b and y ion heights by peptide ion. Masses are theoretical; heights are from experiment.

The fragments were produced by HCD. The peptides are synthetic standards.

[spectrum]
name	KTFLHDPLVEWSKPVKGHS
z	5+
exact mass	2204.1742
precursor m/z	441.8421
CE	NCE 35
106.0499 = 128 y(1)
230.1499 = 20 b(2)
243.1088 = 181 y(2)
300.1302 = 238 y(3)
312.6768 = 196 y(6)++
314.1843 = 74 b(5)++
342.5224 = 11 y(9)+++
371.6978 = 488 b(6)++
376.7243 = 141 y(7)++
377.2183 = 60 b(3)
420.2242 = 567 b(7)++
428.2252 = 286 y(4)
476.7662 = 581 b(8)++
485.2540 = 11 b(12)+++
488.6050 = 23 y(13)+++
490.3024 = 74 b(4)
513.2800 = 316 y(9)++
526.3004 = 127 b(9)++
527.2936 = 113 y(5)
577.8013 = 154 y(10)++
590.8217 = 63 b(10)++
624.3464 = 999 y(6)
683.8775 = 26 y(12)++
727.3774 = 18 b(12)++
742.3882 = 288 b(6)
752.4413 = 90 y(7)
839.4734 = 166 y(8)
952.5251 = 67 b(8)
953.5329 = 34 b(16)++
1025.5527 = 22 y(9)

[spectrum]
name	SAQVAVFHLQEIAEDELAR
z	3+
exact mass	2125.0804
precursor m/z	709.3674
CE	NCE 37
159.0764 = 908 b(2)
175.1190 = 466 y(1)
246.1561 = 137 y(2)
287.1350 = 968 b(3)
302.1585 = 37 y(5)++
359.2401 = 319 y(3)
386.2034 = 183 b(4)
457.2405 = 135 b(5)
488.2827 = 849 y(4)
556.3090 = 36 b(6)
603.3097 = 440 y(5)
712.3624 = 430 y(12)++
732.3522 = 478 y(6)
785.8966 = 133 y(13)++
803.3893 = 999 y(7)
835.4308 = 81 y(14)++
840.4363 = 35 b(8)
870.9494 = 187 y(15)++
916.4734 = 518 y(8)
920.4836 = 89 y(16)++
976.4916 = 95 b(18)++
1045.5160 = 505 y(9)
1173.5746 = 916 y(10)
1210.6215 = 57 b(11)
1286.6587 = 810 y(11)
1423.7175 = 246 y(12)
1570.7860 = 87 y(13)

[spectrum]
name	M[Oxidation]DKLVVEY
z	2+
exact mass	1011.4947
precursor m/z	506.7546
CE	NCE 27
182.0812 = 999 y(1)
263.0696 = 32 b(2)
302.1622 = 32 b(5)++
311.1237 = 145 y(2)
351.6964 = 57 b(6)++
391.1646 = 42 b(3)
410.1922 = 42 y(3)
416.2177 = 96 b(7)++
504.2487 = 129 b(4)
603.3171 = 617 b(5)
702.3855 = 756 b(6)
750.4396 = 24 y(6)
831.4280 = 548 b(7)
865.4666 = 12 y(7)

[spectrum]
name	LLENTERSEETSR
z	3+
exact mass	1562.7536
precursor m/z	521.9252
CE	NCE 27
175.1190 = 2 y(1)
227.1754 = 110 b(2)
262.1510 = 1 y(2)
356.2180 = 10 b(3)
363.1987 = 9 y(3)
428.7298 = 2 b(7)++
432.7121 = 13 y(7)++
470.2609 = 2 b(4)
472.2458 = 2 b(8)++
492.2412 = 12 y(4)
497.2334 = 18 y(8)++
536.7671 = 2 b(9)++
547.7573 = 32 y(9)++
571.3086 = 1 b(5)
601.2884 = 1 b(10)++
604.7787 = 170 y(10)++
621.2839 = 3 y(5)
669.3000 = 999 y(11)++
708.3159 = 11 y(6)
725.8420 = 278 y(12)++

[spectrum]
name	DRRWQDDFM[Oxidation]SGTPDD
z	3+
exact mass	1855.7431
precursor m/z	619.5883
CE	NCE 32
134.0448 = 171 y(1)
249.0717 = 130 y(2)
346.1245 = 999 y(3)
371.6908 = 27 b(5)++
428.2365 = 33 b(3)
429.2043 = 257 b(6)++
486.7177 = 416 b(7)++
560.2520 = 126 b(8)++
633.7697 = 139 b(9)++
677.2856 = 89 b(10)++
705.7964 = 170 b(11)++
756.3203 = 362 b(12)++
857.4012 = 44 b(6)
862.3601 = 72 b(14)++

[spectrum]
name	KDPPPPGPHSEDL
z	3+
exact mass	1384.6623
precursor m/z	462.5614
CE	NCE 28
132.1019 = 326 y(1)
219.6210 = 12 b(4)++
244.1292 = 195 b(2)
247.1288 = 76 y(2)
268.1474 = 78 b(5)++
316.6738 = 12 b(6)++
341.1819 = 395 b(3)
345.1845 = 11 b(7)++
438.2347 = 999 b(4)
462.2403 = 54 b(9)++
474.7247 = 34 y(9)++
505.7563 = 20 b(10)++
523.2511 = 17 y(10)++
535.2875 = 98 b(5)
570.2776 = 55 b(11)++
571.7775 = 13 y(11)++
600.2624 = 25 y(5)
627.7911 = 657 b(12)++
689.3617 = 13 b(7)
697.3151 = 84 y(6)
754.3366 = 114 y(7)
851.3893 = 535 y(8)
948.4421 = 23 y(9)

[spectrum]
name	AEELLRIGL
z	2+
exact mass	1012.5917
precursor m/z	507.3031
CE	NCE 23
132.1019 = 80 y(1)
189.1234 = 205 y(2)
201.0870 = 774 b(2)
302.2074 = 132 y(3)
330.1296 = 365 b(3)
356.7030 = 38 b(6)++
407.2633 = 52 y(7)++
413.2451 = 18 b(7)++
441.7558 = 61 b(8)++
443.2137 = 153 b(4)
458.3085 = 323 y(4)
471.7846 = 44 y(8)++
556.2977 = 54 b(5)
571.3926 = 513 y(5)
684.4767 = 417 y(6)
712.3988 = 205 b(6)
813.5193 = 999 y(7)
825.4828 = 172 b(7)
882.5043 = 82 b(8)
942.5618 = 23 y(8)

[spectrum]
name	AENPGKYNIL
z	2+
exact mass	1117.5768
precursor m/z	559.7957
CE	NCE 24
132.1019 = 198 y(1)
201.0870 = 472 b(2)
245.1860 = 108 y(2)
315.1299 = 367 b(3)
402.7343 = 161 y(7)++
437.7063 = 178 b(8)++
459.7558 = 440 y(8)++
469.2041 = 37 b(5)
494.2484 = 176 b(9)++
522.2922 = 23 y(4)
650.3872 = 21 y(5)
707.4086 = 97 y(6)
804.4614 = 999 y(7)
874.4053 = 558 b(8)
918.5043 = 333 y(8)
987.4894 = 233 b(9)

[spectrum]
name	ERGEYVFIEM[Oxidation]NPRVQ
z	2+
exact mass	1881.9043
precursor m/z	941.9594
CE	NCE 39
147.0764 = 143 y(1)
246.1448 = 96 y(2)
286.1510 = 508 b(2)
343.1725 = 148 b(3)
402.2459 = 77 y(3)
472.2150 = 521 b(4)
497.7533 = 73 b(8)++
499.2987 = 999 y(4)
613.3416 = 465 y(5)
635.2784 = 154 b(5)
706.3556 = 401 y(11)++
734.3468 = 505 b(6)
760.3770 = 95 y(6)
881.4152 = 689 b(7)
889.4196 = 66 y(7)
994.4993 = 384 b(8)
1123.5419 = 725 b(9)
1149.5721 = 106 y(9)

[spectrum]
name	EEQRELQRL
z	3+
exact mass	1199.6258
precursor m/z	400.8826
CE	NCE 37
132.1019 = 292 y(1)
288.2030 = 264 y(2)
407.7483 = 175 y(6)++
416.2616 = 999 y(3)
471.7776 = 235 y(7)++
529.3456 = 329 y(4)
658.3882 = 224 y(5)